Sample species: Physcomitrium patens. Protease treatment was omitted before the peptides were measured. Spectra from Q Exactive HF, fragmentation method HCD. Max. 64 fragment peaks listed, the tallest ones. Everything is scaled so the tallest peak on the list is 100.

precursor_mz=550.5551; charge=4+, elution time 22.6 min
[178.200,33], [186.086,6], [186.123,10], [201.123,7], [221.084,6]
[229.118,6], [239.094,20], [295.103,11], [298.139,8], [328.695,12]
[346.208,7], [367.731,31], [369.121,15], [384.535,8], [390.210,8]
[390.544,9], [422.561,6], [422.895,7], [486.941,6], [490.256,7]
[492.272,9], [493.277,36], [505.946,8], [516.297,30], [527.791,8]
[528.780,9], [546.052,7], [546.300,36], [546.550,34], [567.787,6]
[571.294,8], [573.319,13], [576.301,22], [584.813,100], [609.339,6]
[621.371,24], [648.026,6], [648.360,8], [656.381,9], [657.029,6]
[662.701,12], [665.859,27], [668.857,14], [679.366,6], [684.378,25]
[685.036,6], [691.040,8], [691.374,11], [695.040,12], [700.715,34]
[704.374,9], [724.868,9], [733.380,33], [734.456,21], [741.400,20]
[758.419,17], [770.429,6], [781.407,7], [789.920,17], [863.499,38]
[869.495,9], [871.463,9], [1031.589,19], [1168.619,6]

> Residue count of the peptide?
Residues: 20.

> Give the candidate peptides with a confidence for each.
VNNRSIGKNANPAELKFAQK [0.99]

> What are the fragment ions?
186.086 (internal NA), 186.123 (a2), 201.123 (internal SI), 298.139 (internal PAE), 346.208 (y3), 367.731 (y6++), 390.210 (b11+++), 390.544 (b11+++ isotope), 422.561 (b12+++), 422.895 (b12+++ isotope), 486.941 (y13+++), 492.272 (b9++), 493.277 (y4), 505.946 (y14+++), 516.297 (y9++), 527.791 (b10++), 546.052 (precursor-H2O++++), 546.300 (precursor-NH3++++), 546.550 (precursor-NH3++++ isotope), 571.294 (b5), 573.319 (y10++), 576.301 (b11-NH3++), 584.813 (b11++), 621.371 (y5), 656.381 (a6), 662.701 (y18+++), 665.859 (y12++), 668.857 (b13++), 684.378 (b6), 685.036 (b19+++), 700.715 (y19+++), 724.868 (b14-NH3++), 733.380 (b14++), 734.456 (y6), 741.400 (b7), 758.419 (y14++), 781.407 (b15-NH3++), 789.920 (b15++), 863.499 (y7), 869.495 (b8), 1031.589 (y9), 1168.619 (b11)

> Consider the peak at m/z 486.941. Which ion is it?
The ion y13+++ gives the peak at m/z 486.941; it corresponds to the last 13 residues (KNANPAELKFAQK), charge 3+.

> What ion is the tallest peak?
Ion: b11++. m/z: 584.813. Corresponds to the first 11 residues (VNNRSIGKNAN), charge 2+.

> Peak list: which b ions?
b5, b6, b7, b8, b9, b10, b11, b12, b13, b14, b15 and b19.

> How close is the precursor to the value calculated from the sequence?
m/z calculated: 550.5553. Resulting error: -0.3 ppm.